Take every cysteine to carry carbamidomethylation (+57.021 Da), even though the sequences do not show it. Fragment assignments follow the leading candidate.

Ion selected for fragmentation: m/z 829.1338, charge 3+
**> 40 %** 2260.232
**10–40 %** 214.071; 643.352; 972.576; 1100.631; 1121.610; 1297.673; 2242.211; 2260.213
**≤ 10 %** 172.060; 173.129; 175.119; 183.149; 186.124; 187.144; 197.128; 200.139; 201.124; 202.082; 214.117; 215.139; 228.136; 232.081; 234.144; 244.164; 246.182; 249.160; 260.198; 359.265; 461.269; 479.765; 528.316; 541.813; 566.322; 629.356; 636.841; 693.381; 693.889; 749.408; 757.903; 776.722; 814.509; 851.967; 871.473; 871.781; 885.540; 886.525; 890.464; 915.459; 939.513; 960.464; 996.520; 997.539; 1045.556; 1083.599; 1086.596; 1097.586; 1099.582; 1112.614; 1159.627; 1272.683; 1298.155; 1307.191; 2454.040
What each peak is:
246.182	y2
359.265	y3
479.765	b9^2+
528.316	b5
541.813	y10-18^2+
629.356	b6
636.841	b12^2+
693.381	b13^2+
693.889	b13^2+ M+1
814.509	y7
885.540	y8
972.576	y9
1083.599	y10-17
1100.631	y10
1272.683	b12
First choice: KKVGN[+0.9840]TELSISNLQSADQVLLVK
Estimated probability: 90%
Modifications: deamidation on N5; Precursor mass error: -0.1 ppm; Share of listed intensity explained: 22%; Backbone bonds with an ion: 10 of 22; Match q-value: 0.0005; From protein: T9SS sorting signal type C domain-containing protein (SAMN05444388_1341, A0A1M5WDX0); Precursor neutral mass: 2484.380 Da; Order not fixed by the main ion series: K1-N5, E7-S9, I10-N12, D17-L20, V22-K23

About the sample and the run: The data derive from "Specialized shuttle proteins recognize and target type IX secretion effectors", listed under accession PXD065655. The sample was obtained from Flavobacterium johnsoniae. The sample: strain: CJ1827 (streptomycin-resistant derivative of ATCC 17061); material: cell lysate; medium: Casitone Yeast Extract (CYE); extract: anti-GFP co-immunoprecipitation after DSSO cross-linking. Cleavage enzyme: trypsin. What were the spectra measured on? Q Exactive Plus. Fragment peaks have been charge-reduced to 1+ wherever their charge could be determined.